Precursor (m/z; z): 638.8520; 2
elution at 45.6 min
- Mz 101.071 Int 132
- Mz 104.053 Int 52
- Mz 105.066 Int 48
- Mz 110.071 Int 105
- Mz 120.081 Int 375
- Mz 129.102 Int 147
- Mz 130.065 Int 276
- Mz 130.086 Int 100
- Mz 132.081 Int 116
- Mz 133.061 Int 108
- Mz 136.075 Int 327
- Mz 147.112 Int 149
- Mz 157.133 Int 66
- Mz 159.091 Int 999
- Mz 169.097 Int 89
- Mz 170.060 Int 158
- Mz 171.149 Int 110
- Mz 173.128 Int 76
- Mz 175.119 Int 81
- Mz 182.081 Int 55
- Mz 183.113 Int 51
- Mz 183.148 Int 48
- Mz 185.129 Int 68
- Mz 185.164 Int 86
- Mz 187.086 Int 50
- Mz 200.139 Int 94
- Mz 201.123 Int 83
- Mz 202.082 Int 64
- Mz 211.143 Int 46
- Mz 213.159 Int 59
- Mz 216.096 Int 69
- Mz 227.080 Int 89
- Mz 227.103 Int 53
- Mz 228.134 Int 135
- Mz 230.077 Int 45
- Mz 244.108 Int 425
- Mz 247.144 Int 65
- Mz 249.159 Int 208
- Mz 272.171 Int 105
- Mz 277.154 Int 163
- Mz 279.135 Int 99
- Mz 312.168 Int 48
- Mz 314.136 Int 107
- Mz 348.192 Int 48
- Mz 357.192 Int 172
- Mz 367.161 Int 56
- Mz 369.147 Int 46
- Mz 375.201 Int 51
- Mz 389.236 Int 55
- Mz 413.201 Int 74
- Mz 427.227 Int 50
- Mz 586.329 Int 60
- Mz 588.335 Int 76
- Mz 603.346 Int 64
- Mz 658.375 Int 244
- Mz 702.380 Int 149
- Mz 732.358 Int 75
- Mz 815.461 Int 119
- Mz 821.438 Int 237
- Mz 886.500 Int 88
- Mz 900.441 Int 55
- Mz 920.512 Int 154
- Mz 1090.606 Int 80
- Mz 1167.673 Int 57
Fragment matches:
  129.102 y1-H2O+
  130.086 y1-NH3+
  136.075 immonium Y
  147.112 y1+
  159.091 immonium W
  244.108 b2+
  314.136 int(PTD)
  357.192 b3+
  413.201 int(PTDV)
  658.375 y6+
  821.438 y7+
  920.512 y8+
  1090.606 y10+
Putative peptide: WGIVYPTDVVK 99%
Molecular formula: C62H93N13O16 | Monoisotopic mass: 1275.6863 Da | Mass error: +2.4 ppm | Bonds covered: 6 of 10 | Precursor neutral mass: 1275.689 Da | Order not shown by the fragments: P6-V10

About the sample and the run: The origin of the sample is Arabidopsis thaliana. Protease used: trypsin. Acquired on LTQ with HCD.